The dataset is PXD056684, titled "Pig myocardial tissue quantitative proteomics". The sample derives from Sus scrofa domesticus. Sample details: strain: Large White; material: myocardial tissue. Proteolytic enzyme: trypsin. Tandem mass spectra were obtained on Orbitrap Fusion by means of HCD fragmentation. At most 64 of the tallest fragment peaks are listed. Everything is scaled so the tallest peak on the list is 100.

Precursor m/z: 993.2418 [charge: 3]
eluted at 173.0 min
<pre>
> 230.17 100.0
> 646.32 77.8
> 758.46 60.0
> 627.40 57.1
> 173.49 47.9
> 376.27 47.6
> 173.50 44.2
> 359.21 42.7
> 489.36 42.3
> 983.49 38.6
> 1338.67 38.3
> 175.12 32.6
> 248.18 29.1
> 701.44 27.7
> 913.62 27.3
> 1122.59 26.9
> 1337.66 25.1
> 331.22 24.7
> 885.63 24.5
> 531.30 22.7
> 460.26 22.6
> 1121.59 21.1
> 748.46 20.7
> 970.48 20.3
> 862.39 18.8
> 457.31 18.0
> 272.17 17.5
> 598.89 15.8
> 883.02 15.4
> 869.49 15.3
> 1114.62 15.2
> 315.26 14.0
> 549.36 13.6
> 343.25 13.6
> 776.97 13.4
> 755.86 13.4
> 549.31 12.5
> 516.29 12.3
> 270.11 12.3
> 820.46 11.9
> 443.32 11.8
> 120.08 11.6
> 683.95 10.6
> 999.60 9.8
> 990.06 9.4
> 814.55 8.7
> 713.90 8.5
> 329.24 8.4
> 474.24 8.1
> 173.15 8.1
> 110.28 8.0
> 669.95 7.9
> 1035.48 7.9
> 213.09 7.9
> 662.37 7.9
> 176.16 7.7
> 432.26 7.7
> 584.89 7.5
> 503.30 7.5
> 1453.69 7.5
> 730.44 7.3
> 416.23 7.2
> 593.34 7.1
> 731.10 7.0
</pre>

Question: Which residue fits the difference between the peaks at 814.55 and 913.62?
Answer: The residue mass of valine (V) is 99.07, which matches the gap of 99.07.

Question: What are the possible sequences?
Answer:
1. (+229.16)-IK(+229.16)GGVPSVGLEGPDVDLQGPDLK(+229.16) [0.99]

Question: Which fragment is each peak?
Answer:
230.17,whole tag
270.11,GPD internal
315.26,a1
343.25,b1
376.27,y1
457.31,b5(2+)
489.36,y2
549.31,y8-NH3(2+)
549.36,b7(2+)
598.89,b8(2+)
627.40,b9(2+)
683.95,b10(2+)
701.44,y4
748.46,b11(2+)
758.46,y5
776.97,b12(2+)
814.55,b4
869.49,y6-NH3
883.02,b14(2+)
885.63,a5
913.62,b5
990.06,b16(2+)
999.60,y7
1114.62,y8
Likely interfering peptide: (+229.16)-ETADTDTAEQVIASFR, 2+, precursor 992.00. Ions: y1 175.12, b2 460.26, b3 531.30, y5 593.34, b4 646.32, y7 820.46, b6 862.39, y10 1121.59, y12 1337.66